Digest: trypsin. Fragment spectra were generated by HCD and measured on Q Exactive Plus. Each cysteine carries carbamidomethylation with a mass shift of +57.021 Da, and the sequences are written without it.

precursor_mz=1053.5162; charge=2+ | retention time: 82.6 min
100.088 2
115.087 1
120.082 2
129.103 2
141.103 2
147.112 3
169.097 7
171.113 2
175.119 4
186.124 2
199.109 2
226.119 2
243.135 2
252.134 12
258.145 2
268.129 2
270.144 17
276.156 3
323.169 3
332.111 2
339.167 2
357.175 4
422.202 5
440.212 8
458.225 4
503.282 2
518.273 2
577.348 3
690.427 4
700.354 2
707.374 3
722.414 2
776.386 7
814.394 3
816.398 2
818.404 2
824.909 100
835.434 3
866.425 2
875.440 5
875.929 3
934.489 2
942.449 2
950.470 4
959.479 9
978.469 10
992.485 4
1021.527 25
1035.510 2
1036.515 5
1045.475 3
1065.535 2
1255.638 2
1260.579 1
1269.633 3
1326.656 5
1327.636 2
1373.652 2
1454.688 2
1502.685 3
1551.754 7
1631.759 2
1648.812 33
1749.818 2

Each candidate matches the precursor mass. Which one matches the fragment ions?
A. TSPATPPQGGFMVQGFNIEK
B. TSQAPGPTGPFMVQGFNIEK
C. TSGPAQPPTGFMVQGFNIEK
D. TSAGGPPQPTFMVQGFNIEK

A, which is TSPATPPQGGFMVQGFNIEK. Matched b and y ions by option: 18 for A, 8 for B, 9 for C and 9 for D.

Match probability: 99%
Ion assignments:
ion	m/z
imm. F	120.082
y1-H2O	129.103
internal PA-CO	141.103
y1	147.112
internal PA	169.097
internal TP-CO	171.113
internal TP	199.109
internal PQ	226.119
internal IE	243.135
internal PAT-H2O	252.134
a3	258.145
b3-H2O	268.129
internal PAT	270.144
y2	276.156
internal PPQ	323.169
b4-H2O	339.167
b4	357.175
b5-H2O	440.212
b5	458.225
y4	503.282
y6	707.374
y14 2+	776.386
y15-NH3 2+	816.398
y7-NH3	818.404
y15 2+	824.909
y7	835.434
y16-H2O 2+	866.425
y16 2+	875.440
y8	934.489
y18-H2O 2+	950.470
y18 2+	959.479
y9	1065.535
y11	1269.633
y12	1326.656
y13	1454.688
y14	1551.754
y15-NH3	1631.759
y15	1648.812